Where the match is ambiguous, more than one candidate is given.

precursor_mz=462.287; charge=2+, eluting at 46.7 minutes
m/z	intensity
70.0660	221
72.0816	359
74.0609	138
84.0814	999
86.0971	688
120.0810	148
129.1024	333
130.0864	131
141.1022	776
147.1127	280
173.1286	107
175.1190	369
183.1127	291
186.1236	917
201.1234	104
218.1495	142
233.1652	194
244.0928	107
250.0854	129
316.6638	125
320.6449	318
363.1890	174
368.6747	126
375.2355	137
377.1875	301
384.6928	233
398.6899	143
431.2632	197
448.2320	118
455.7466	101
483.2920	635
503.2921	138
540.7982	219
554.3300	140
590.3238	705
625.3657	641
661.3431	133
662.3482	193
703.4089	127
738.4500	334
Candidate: [Carbamidomethyl]-KLAAPPAAK
Estimated confidence: 0.65
Other candidates: K[Carbamidomethyl]LAAPPAAK (0.25)
The peaks do not settle the modification site.
Precursor neutral mass: 922.559 Da
Peak identities (top candidate):
ion	m/z
y1	147.11
y2	218.15
y5	483.29
y6	554.33
y7	625.37
y8	738.45
b1	186.12
y1-H2O	129.10
y1-NH3	130.09
y2-NH3	201.12
Imm-P	70.07
Imm-K-NH3	84.08
Imm-L/I	86.10

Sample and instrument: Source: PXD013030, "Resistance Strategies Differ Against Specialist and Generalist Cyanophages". Experimental condition: organism: Synechococcus; treatment: cyanophage infection. Proteins were cut into peptides with trypsin. Instrument: Q Exactive, HCD.